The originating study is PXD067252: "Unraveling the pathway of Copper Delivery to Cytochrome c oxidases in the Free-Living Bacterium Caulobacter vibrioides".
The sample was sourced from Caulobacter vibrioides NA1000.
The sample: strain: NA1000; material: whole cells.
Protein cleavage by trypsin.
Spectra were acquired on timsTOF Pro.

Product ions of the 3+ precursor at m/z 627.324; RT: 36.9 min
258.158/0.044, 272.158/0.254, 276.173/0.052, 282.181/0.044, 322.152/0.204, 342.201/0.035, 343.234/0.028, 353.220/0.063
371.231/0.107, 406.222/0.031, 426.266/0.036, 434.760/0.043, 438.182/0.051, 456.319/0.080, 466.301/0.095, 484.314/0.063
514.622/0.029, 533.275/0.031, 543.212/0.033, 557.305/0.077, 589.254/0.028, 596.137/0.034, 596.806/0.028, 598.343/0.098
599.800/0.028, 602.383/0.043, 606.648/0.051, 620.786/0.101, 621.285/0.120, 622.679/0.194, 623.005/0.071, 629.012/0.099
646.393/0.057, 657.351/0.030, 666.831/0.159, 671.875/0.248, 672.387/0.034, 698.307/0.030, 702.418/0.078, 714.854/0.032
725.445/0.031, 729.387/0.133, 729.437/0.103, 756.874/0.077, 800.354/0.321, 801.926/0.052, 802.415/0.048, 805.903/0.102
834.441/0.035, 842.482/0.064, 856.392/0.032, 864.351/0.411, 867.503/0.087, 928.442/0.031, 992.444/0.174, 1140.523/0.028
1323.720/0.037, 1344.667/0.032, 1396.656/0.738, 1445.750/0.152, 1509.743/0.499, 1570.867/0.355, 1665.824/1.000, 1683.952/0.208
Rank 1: TIGVLGVTFKPNTDDM(ox)R
Estimated confidence: 99%
Modifications: oxidation on M16 | Chemical formula: C81H134N22O27S | Theoretical neutral mass: 1878.9509 Da | Explained intensity: 57% | Bond coverage: 8 of 16 | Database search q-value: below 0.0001 | Order not shown by the fragments: T1-I2, G6-V7, T8-F9, P11-D15, M16-R17
Labelled peaks: y2+ (322.152), y7+ (864.351), y8+ (992.444), y10++ (620.786), y12+ (1396.656), y13+ (1509.743), y15+ (1665.824), b3+ (272.158), b4+ (371.231), b5+ (484.314), y2-CH4SO+ (258.158), y5-CH4SO+ (589.254), y7-CH4SO+ (800.354), b4-H2O+ (353.220), b5-H2O+ (466.301), a4+ (343.234), a5+ (456.319), int FK (276.173), y10++ isotope (621.285)